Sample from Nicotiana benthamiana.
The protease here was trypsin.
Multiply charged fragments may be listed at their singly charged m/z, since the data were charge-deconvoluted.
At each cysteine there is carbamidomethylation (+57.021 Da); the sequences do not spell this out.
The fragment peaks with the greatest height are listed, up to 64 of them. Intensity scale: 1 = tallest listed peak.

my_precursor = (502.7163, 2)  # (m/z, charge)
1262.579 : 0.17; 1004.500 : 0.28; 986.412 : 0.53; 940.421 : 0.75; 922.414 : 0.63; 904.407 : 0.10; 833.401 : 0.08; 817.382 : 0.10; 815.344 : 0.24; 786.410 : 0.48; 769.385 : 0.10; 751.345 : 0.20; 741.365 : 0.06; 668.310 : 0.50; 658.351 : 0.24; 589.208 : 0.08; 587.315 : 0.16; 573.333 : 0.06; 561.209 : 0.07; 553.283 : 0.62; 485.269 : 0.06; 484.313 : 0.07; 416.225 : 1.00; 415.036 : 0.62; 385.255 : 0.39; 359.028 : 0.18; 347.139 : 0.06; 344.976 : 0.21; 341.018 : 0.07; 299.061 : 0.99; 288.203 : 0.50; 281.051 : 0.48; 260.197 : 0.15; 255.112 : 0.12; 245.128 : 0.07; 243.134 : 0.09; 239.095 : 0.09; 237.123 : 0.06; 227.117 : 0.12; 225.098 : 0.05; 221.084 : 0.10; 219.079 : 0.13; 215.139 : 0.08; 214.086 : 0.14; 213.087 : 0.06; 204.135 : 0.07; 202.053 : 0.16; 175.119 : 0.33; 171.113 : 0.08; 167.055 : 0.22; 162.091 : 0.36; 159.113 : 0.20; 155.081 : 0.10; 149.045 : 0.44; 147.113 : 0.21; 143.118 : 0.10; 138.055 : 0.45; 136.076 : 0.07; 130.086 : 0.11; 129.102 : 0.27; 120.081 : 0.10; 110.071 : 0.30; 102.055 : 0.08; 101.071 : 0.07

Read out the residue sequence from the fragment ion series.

The precursor at m/z 502.7163, charge 2+, has a neutral mass of 1003.418 Da.

y series, reading in from the C-terminus, initial value water plus a proton (19.018):
y1 175.119: +156.101 = R
y(n) 416.225: +241.106 = a stretch of undetermined residues
y(n) 553.283: +137.058 = H
y(n) 668.310: +115.027 = D
y(n) 815.344: +147.034 = M(+15.99)
Intact peptide (MH+) less the final y ion: 189.08 = F with the terminal +42.01

Partial sequence: [Acetyl]-FM[Oxidation]DH<gap 241.106>R.

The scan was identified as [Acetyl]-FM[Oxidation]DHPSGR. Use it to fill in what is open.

The gap of 241.106 is PSG, calculated 241.106.
Whole peptide: calculated 1003.418 Da, measured 1003.418.

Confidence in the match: fairly confident
Assigned peaks:
110.071,imm. H
120.081,imm. F
162.091,a1+
175.119,y1+
416.225,y4+
553.283,y5+
561.209,a4+
589.208,b4+
668.310,y6+
751.345,y7-CH4SO+
815.344,y7+